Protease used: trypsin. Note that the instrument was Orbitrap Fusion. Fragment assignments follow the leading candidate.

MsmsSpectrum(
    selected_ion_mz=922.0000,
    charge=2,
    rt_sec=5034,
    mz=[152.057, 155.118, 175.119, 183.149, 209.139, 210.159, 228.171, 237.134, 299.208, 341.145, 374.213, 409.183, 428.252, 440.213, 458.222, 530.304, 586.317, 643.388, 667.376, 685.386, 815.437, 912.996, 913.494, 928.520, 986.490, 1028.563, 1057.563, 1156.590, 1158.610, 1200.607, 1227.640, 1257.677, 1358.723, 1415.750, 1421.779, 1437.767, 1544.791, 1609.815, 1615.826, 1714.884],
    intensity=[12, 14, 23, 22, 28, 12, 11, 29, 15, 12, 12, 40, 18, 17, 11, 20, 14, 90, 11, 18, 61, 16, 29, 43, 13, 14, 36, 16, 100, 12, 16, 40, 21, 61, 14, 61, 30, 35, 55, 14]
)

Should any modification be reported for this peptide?
No, none to report.

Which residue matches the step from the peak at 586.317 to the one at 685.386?
Delta = 99.069; match: valine (V) (residue mass 99.068).

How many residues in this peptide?
Residues: 18.

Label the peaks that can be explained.
175.119 is y1 +R, 530.304 is y5, 643.388 is y6 +L, 815.437 is y8 +GD, 928.520 is y9 +I, 1057.563 is y10 +E, 1158.610 is y11 +T, 1257.677 is y12 +V, 1358.723 is y13 +T, 1415.750 is y14 +G, 1544.791 is y15 +E, 1615.826 is y16 +A, 1714.884 is y17 +V, 228.171 is b2 +KV, 299.208 is b3 +A, 428.252 is b4 +E, 586.317 is b6 +GT, 685.386 is b7 +V, 1028.563 is b10 +TEI, 1200.607 is b12 +GD, 210.159 is b2-H2O, 667.376 is b7-H2O, 912.996 is prec-H2O 2+, 913.494 is prec-NH3 2+

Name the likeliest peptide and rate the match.
KVAEGTVTEIGDLGLNAR (0.99)

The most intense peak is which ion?
The ion at m/z 1158.610 is y11, corresponding to the last 11 residues (TEIGDLGLNAR), charge 1+.

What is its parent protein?
Glycine betaine/proline ABC transporter, periplasmic substrate-binding protein (SPO1131, Q5LUC3, Ruegeria pomeroyi), residues 114 to 131.

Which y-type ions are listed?
y1, y5, y6, y8, y9, y10, y11, y12, y13, y14, y15, y16 and y17.

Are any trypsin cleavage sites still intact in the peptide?
1, C-terminal to K1.